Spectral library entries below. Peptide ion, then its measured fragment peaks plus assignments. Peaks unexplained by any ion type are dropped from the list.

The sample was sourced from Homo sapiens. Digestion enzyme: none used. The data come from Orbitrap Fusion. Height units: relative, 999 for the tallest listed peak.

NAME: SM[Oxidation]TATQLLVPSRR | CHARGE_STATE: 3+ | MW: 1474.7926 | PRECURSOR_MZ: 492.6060
101.0709/15 <imm(Q)>, 171.0759/11 <b2-64>, 175.1188/35 <y1>, 235.0746/43 <b2>, 258.1561/15 <y4^2+>,
341.1927/13 <PSR internal>, 463.5955/14 <y12^3+>, 471.2725/26 <p-64^3+>, 484.8043/12 <y8^2+>, 498.2782/27 <y4-17>,
515.3063/44 <y4>, 535.3284/37 <y9^2+>, 597.3516/16 <y5-17>, 614.3782/14 <y5>, 1140.6875/113 <y10>,
1223.7234/69 <y11-18>, 1241.7355/445 <y11>, 1475.8004/999 <p>
How sure: almost certain

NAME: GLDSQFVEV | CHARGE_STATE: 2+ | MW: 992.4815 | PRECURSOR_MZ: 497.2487
84.0443/209 <imm(E-18)>, 86.0965/885 <imm(L/I)>, 101.0709/176 <imm(Q)>, 102.0549/200 <imm(E)>, 118.0861/770 <y1>,
120.0806/325 <imm(F)>, 143.1176/537 <a2>, 171.1129/222 <b2>, 203.0663/64 <DS internal>, 216.0980/115 <SQ internal>,
219.1495/76 <FV-28 internal>, 229.1183/942 <y2-18>, 247.1291/316 <y2>, 247.1440/73 <FV internal>, 286.1401/160 <b3>,
313.1143/89 <DSQ-18 internal>, 331.1250/101 <DSQ internal>, 346.1970/91 <y3>, 373.1712/57 <b4>, 478.1943/92 <DSQF internal>,
483.2205/98 <b5-18>, 493.2659/198 <y4>, 501.2314/155 <b5>, 630.2880/83 <b6-18>, 648.2982/325 <b6>,
729.3560/122 <b7-18>, 730.3441/100 <b7-17>, 747.3676/635 <b7>, 823.3781/65 <y7>, 848.4144/62 <a8>,
858.3987/132 <b8-18>, 859.3895/87 <b8-17>, 876.4094/999 <b8>
How sure: almost certain

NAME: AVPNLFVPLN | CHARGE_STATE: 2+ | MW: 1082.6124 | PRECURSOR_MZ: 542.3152
86.0965/134 <imm(L/I)>, 87.0552/97 <imm(N)>, 116.0340/20 <y1-17>, 120.0806/70 <imm(F)>, 133.0605/536 <y1>,
143.1176/169 <a2>, 169.1334/20 <VP-28 internal>, 171.1126/76 <b2>, 183.1492/224 <PL-28 internal>, 184.1079/21 <PN-28 internal>,
197.1285/35 <VP internal>, 211.1442/245 <PL internal>, 212.1031/383 <PN internal>, 228.1349/19 <y2-18>, 246.1449/73 <y2>,
310.2130/24 <VPL internal>, 325.1872/454 <y3-18>, 326.1708/83 <y3-17>, 343.1976/885 <y3>, 375.2020/20 <NLF internal>,
382.2090/20 <b4>, 424.2544/21 <y4-18>, 442.2664/799 <y4>, 472.2553/327 <PNLF internal>, 495.2927/108 <b5>,
571.3231/566 <PNLFV internal>, 589.3351/79 <y5>, 614.3658/91 <a6>, 625.3344/100 <b6-17>, 642.3607/999 <b6>,
668.3749/39 <PNLFVP internal>, 713.4301/46 <a7>, 724.4035/72 <b7-17>, 741.4289/605 <b7>, 838.4824/23 <b8>,
913.5130/126 <y8>, 951.5647/365 <b9>
How sure: almost certain

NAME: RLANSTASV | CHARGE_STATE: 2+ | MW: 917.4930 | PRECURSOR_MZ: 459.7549
86.0959/194 <imm(L/I)>, 87.0549/25 <imm(N)>, 118.0858/230 <y1>, 159.0760/41 <AS internal>, 173.0919/38 <TA internal>,
187.1075/53 <y2-18>, 205.1179/472 <y2>, 270.1919/26 <b2>, 276.1559/47 <y3>, 313.1747/65 <b6-18^2+>,
341.2292/57 <b3>, 348.6925/83 <b7-18^2+>, 357.6971/40 <b7^2+>, 427.2781/32 <a4>, 438.2452/24 <b4-17>,
455.2721/111 <b4>, 514.3090/50 <a5>, 542.3040/98 <b5>, 615.3563/114 <a6>, 625.3430/165 <b6-18>,
643.3513/327 <b6>, 686.3940/366 <a7>, 714.3892/999 <b7>, 773.4258/97 <a8>, 783.4093/317 <b8-18>,
801.4197/795 <b8>, 918.4974/536 <p>
How sure: almost certain